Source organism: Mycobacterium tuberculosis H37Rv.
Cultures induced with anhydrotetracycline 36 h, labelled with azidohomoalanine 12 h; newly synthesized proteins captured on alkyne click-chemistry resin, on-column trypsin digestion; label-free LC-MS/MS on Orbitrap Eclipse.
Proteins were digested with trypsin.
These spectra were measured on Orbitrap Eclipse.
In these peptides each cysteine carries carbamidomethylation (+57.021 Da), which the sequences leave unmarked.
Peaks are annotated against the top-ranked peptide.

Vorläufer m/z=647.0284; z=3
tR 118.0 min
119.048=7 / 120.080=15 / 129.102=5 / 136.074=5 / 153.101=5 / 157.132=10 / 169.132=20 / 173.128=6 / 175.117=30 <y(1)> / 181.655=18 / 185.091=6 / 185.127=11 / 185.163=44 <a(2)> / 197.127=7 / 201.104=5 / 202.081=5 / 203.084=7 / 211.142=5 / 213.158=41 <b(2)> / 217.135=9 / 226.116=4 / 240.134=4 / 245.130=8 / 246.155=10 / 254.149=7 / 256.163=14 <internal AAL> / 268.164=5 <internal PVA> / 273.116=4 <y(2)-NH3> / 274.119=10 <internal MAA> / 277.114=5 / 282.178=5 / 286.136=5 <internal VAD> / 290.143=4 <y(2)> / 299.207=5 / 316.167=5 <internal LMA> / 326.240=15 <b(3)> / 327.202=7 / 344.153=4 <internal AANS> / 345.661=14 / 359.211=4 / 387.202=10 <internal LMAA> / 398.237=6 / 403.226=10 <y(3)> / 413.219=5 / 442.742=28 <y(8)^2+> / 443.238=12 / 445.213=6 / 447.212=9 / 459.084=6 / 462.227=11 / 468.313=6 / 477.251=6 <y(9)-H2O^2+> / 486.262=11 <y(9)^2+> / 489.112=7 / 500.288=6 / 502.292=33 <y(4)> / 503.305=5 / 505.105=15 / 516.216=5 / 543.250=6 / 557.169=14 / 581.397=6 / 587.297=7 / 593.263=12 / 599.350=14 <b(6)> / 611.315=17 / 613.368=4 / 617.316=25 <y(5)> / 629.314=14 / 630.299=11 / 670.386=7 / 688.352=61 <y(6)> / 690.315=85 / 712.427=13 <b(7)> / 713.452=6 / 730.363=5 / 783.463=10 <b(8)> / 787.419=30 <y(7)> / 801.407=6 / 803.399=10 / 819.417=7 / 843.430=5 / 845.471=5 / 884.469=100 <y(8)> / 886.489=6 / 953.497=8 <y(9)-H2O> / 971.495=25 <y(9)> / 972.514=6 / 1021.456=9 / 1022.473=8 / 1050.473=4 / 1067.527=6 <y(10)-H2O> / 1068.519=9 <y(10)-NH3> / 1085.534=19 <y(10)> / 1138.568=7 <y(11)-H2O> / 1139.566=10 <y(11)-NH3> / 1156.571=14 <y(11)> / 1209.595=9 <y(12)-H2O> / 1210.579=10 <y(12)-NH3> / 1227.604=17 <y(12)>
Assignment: VLLMAALAANSPVADVIDR
Match confidence: 99%
Close rivals: -
Chemical formula: C85H147N23O26S
Calculated monoisotopic mass: 1938.0608 Da
Mass error: +1.3 ppm
Backbone bonds with an ion: 15 of 18
From protein: L-asparaginase (ansA, P9WPX5)
Further peaks fit a co-eluting peptide: LASLFESAVSMLPMSEAR (3+, m/z 646.99): 185.127 (b(2)), 246.155 (y(2)), 462.227 (y(4)), 593.263 (y(5)), 690.315 (y(6)), 803.399 (y(7)), 819.417 (b(8))